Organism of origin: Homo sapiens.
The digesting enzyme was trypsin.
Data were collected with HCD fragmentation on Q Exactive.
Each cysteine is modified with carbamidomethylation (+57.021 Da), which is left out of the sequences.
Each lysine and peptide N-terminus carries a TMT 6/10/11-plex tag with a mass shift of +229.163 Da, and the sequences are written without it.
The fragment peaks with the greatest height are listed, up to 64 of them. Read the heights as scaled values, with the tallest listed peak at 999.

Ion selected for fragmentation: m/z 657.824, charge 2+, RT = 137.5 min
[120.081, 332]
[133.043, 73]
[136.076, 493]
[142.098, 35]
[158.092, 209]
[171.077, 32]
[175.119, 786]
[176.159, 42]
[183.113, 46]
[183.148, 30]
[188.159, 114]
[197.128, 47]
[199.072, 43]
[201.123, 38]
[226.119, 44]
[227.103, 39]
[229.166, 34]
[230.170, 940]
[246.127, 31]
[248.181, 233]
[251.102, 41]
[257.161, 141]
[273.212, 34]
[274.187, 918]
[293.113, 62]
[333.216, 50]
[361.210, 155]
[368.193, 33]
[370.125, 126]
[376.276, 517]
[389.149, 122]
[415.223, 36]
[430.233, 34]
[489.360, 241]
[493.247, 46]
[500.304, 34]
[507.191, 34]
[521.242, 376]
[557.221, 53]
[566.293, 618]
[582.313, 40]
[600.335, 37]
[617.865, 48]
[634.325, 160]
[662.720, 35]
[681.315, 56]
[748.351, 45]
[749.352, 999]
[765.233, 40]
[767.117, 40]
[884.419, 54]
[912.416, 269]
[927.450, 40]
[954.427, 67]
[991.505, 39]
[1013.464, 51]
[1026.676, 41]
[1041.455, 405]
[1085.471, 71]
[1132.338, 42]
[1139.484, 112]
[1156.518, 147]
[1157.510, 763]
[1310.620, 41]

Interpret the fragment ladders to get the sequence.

A precursor at m/z 657.824 with charge 2+ means a neutral mass of 1313.633 Da.

We read the y series from the C-terminus, starting from water plus a proton (19.018):
y1 175.119: +156.101 = R
y2 274.187: +99.068 = V
y4 566.293: +292.106 = a gap that may be E + Y (this step gives no order)
y5 681.315: +115.022 = maybe D
y7 954.427: +273.112 = a gap that may be C(+57.02) + L/I, or S + W (this step gives no order)
Last y ion to whole peptide (MH+): 360.21 = M with the terminal +229.16

b series, N-terminal residue first, counted from a proton (1.007):
b1 361.210: +360.203 = M with the terminal +229.16
b2 521.242: +160.032 = C(+57.02)
b3 634.325: +113.083 = L/I
b4 749.352: +115.027 = maybe D
b5 912.416: +163.064 = Y
b6 1041.455: +129.039 = E
From the end of the b ladder to the whole peptide (MH+, less water): 255.18 = a gap that may be R + V (this step gives no order)

What the steps support is MCL<gap 115.027>YEVR; they leave the rest open. L = Leu or Ile.

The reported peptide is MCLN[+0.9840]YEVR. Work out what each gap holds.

N[+0.9840] weighs 115.027, for the gap of 115.027.
The peptide's calculated mass is 1313.631 Da.

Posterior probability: 99%
Marked peaks: 749.352 b4, 230.170 tag ion, 274.187 y2, 175.119 y1, 566.293 y4, 136.076 Y immonium, 1041.455 b6, 521.242 b2, 912.416 b5, 158.092 y1-17, 634.325 b3, 361.210 b1, 257.161 y2-17, 389.149 internal-CLN[+0.9840], 133.043 C(cam) immonium, 954.427 y7, 293.113 internal-YE, 681.315 y5, 884.419 a5, 1013.464 a6, 333.216 a1, 493.247 a2